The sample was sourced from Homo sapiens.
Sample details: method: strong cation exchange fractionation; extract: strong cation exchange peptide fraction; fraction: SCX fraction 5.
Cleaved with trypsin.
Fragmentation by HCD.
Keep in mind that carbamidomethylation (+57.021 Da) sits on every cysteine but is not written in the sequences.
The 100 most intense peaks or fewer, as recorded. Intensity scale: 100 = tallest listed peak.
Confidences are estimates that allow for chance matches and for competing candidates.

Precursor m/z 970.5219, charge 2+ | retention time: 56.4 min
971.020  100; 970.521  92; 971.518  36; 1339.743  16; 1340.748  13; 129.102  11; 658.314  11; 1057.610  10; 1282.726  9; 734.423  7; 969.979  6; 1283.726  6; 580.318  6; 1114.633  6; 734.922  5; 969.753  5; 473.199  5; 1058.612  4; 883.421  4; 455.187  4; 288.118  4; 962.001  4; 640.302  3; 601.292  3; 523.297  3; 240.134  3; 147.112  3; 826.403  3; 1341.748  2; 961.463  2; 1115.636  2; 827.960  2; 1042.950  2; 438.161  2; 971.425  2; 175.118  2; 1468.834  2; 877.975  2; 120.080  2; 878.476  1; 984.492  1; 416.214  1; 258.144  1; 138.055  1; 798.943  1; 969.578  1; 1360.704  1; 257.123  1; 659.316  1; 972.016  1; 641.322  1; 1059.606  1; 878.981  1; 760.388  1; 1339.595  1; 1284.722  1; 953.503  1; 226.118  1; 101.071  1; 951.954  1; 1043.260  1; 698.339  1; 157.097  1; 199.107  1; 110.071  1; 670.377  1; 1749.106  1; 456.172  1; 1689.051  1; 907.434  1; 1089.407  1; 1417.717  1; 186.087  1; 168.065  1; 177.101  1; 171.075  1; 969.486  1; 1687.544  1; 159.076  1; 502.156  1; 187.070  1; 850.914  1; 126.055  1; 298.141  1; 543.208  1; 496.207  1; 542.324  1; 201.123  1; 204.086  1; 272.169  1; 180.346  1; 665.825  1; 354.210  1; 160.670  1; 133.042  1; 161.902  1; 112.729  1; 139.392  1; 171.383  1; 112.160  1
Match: GQTGEKGPAGPPGLLGPPGPR (very strong)
PTMs: none; Formula: C85H138N26O26; Calculated monoisotopic mass: 1939.0276 Da; Mass error: +0.9 ppm; Share of listed intensity explained: 83%; Source protein: Collagen alpha-1(XXVI) chain (COL26A1, Q96A83); Position in protein: 223-243; Protein's organism: Homo sapiens; Observed mass: 1939.029 Da
Fragment ions: 971.020 prec++ isotope; 970.521 prec++; 971.518 prec++ 2nd isotope; 1339.743 y15+; 1340.748 y15+ isotope; 658.314 b7+; 1057.610 y11+; 1282.726 y14+; 734.423 y16++; 1283.726 y14+ isotope; 580.318 y6+; 1114.633 y12+; 734.922 y16++ isotope; 473.199 b5+; 1058.612 y11+ isotope; 883.421 b10+; 455.187 b5-H2O+; 288.118 int. TGE; 962.001 prec-NH3++; 640.302 b7-H2O+; 601.292 b6+; 523.297 y5+; 240.134 int. EK-H2O; 826.403 b9+; 1341.748 y15+ 2nd isotope; 1115.636 y12+ isotope; 175.118 y1+; 877.975 y19++; 878.476 y19++ isotope; 416.214 int. TGEK; 258.144 int. EK; 798.943 y17++; 659.316 b7+ isotope; 972.016 prec++ 3rd isotope; 1059.606 y11+ 2nd isotope; 878.981 y19++ 2nd isotope; 1284.722 y14+ 2nd isotope; 226.118 int. GPA; 101.071 imm(Q); 670.377 y15++; 456.172 b5-NH3+; 186.087 b2+; 159.076 int. TG; 187.070 int. GE; 272.169 y2+; 354.210 int. KGPA